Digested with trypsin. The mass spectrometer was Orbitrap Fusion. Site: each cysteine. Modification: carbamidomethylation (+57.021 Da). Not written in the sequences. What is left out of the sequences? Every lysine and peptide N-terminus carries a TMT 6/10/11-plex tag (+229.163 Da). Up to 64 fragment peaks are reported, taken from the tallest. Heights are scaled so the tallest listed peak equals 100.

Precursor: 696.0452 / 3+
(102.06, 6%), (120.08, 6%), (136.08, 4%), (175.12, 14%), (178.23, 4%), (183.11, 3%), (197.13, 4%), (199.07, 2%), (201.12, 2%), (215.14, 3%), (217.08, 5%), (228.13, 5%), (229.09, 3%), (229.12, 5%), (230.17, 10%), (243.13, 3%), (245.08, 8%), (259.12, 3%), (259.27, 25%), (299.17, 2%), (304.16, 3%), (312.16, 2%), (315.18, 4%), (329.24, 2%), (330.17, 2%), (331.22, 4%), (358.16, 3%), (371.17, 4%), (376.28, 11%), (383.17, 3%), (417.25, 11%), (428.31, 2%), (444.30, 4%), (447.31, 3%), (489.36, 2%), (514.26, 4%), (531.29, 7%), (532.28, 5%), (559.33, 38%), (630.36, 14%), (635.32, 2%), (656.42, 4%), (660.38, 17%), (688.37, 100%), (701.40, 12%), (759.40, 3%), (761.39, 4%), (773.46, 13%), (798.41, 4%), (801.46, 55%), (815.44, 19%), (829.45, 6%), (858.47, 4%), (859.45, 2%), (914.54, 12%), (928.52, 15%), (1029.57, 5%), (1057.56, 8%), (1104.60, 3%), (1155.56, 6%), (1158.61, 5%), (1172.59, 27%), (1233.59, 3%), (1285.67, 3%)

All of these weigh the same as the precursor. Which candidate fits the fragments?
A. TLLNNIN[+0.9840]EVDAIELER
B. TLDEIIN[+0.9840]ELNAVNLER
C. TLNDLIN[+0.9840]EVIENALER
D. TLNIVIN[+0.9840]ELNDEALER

The peptide is TLDEIIN[+0.9840]ELNAVNLER (B).

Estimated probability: 0.99
Peak identities:
mz,ion
688.37,b4
801.46,b5
559.33,b3
1172.59,y10
815.44,y7
660.38,a4
928.52,y8
175.12,y1
630.36,y5
773.46,a5
914.54,b6
701.40,y6
417.25,y3
230.17,tag ion
245.08,int. DE
1057.56,y9
531.29,y4
1155.56,y10-NH3
102.06,imm. E
1158.61,b8
217.08,int. DE-CO
229.12,int. LD
1029.57,b7
228.13,int. LN
331.22,b1
444.30,b2
514.26,y4-NH3
798.41,y7-NH3
358.16,int. LDE
304.16,y2
1285.67,y11
215.14,int. EI-CO
243.13,int. EI
299.17,int. LNA
201.12,int. LD-CO